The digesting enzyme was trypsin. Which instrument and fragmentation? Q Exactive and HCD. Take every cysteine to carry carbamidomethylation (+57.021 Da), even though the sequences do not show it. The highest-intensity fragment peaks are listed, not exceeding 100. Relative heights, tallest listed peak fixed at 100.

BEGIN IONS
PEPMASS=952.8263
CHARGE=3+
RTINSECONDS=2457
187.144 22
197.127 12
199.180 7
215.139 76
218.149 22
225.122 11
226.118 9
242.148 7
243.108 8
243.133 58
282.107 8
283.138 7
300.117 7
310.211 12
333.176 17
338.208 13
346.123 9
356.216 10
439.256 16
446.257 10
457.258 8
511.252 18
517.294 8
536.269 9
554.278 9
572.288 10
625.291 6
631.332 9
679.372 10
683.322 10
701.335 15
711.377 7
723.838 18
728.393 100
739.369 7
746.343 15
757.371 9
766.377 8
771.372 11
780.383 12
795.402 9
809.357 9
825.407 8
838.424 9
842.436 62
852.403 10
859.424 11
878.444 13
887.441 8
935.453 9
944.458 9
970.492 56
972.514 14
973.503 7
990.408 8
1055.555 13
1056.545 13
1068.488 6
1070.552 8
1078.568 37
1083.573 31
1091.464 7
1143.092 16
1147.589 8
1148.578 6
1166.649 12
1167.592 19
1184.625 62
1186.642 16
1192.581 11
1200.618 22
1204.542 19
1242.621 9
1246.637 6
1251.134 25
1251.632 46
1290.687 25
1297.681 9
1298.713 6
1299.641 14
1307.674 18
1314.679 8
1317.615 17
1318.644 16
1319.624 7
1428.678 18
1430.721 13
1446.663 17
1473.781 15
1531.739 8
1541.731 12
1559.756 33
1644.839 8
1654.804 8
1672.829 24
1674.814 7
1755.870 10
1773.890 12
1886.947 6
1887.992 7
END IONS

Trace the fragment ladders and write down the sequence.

Converting the precursor at m/z 952.8263 (3+) to neutral mass gives 2855.457 Da.

y ladder, starting at 19.018 for water plus a proton, read from the C-terminus:
y2 218.149: +199.131 = a gap (could be A + K, in either order)
y3 333.176: +115.027 = D
y4 446.257: +113.081 = L/I
y5 517.294: +71.037 = A
y6 631.332: +114.038 = N
y7 728.393: +97.061 = P
y8 842.436: +114.043 = N
y9 970.492: +128.056 = Q
y10 1083.573: +113.081 = L/I
y11 1184.625: +101.052 = T
The gap from the last y ion to the whole peptide (MH+) is 1671.84, which corresponds to residues not identified by this step

Take a proton (1.007) as the start and read the b series from the N-terminus:
b2 243.133: +242.126 = a gap (could be E + L/I, or K + N, in either order)
b3 356.216: +113.083 = L/I
b4 457.258: +101.042 = T
b5 572.288: +115.030 = D
b6 701.335: +129.047 = E
b? 1446.663: +745.328 = residues not identified by this step
b? 1559.756: +113.093 = L/I
b? 1672.829: +113.073 = L/I
b? 1773.890: +101.061 = T

Reading, N- to C-terminus: [242.126]LTDE[745.328]LLTLQNPNALD[199.131] (unresolved stretches are given as masses). Any L could be I.

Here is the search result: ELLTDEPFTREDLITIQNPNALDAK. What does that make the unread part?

- EL: calculated 242.127, observed 242.126
- PFTRED: calculated 745.340, observed 745.328
- AK: calculated 199.132, observed 199.131
Whole peptide: calculated 2855.455 Da, measured 2855.457.

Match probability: 99%
Fragment ions:
y(7) 728.393
a(2) 215.139
y(8) 842.436
y(11) 1184.625
b(2) 243.133
y(9) 970.492
y(22)^2 M+1 1251.632
y(19)^2 1078.568
b(13) 1559.756
y(10) 1083.573
y(22)^2 1251.134
b(14) 1672.829
y(21)^2 1200.618
y(2) 218.149
y(11)-17 1167.592
b(12)^2 723.838
y(23)^2 1307.674
b(12)-18 1428.678
PNALD internal 511.252
b(12) 1446.663
y(3) 333.176
b(4)-18 439.256
y(20)^2 1143.092
b(6) 701.335
PFTRED internal 746.343
b(3)-18 338.208
b(18)-17^2 1056.545
b(15)-18^2 878.444
b(13)^2 780.383
b(15) 1773.890
b(13)-18 1541.731
b(13)-18^2 771.372
b(2)-18 225.122
b(6)-18 683.322
b(15)-18 1755.870
y(4) 446.257
b(3) 356.216
b(5) 572.288
TDE internal 346.123
y(6) 631.332
y(22)-17^2 1242.621
b(5)-18 554.278
QN internal 243.108
b(14)-18 1654.804
b(4) 457.258
y(8)-17 825.407
y(5) 517.294
a(14) 1644.839
b(15)^2 887.441
y(7)-17 711.377
IQ internal 242.148
PNA internal 283.138
b(16) 1886.947